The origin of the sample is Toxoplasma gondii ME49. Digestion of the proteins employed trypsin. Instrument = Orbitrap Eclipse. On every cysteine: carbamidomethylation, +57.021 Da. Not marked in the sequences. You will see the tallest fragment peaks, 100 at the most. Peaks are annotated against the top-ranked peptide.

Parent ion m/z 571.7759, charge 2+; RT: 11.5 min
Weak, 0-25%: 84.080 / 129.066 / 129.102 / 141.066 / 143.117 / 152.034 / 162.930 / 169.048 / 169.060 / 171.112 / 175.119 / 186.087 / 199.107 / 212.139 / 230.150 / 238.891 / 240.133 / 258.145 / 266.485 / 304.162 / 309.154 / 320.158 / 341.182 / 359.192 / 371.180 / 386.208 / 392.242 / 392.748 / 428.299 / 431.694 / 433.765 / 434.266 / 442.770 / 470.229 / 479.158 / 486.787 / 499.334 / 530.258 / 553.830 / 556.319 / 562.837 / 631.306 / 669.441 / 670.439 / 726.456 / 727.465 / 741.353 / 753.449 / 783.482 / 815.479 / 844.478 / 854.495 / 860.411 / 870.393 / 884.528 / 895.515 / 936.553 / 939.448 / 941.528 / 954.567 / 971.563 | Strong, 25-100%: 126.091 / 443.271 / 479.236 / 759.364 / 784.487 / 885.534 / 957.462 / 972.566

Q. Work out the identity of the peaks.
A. 957.46: y8, 479.24: y8^2, 759.36: y6, 860.41: y7, 631.31: y5, 186.09: b2, 530.26: y4, 169.06: b2-NH3, 470.23: y8-H2O^2, 304.16: y2, 939.45: y8-H2O, 741.35: y6-H2O, 371.18: y6-H2O^2, 175.12: y1

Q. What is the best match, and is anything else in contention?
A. GQPTQTPEER (prob. 99%)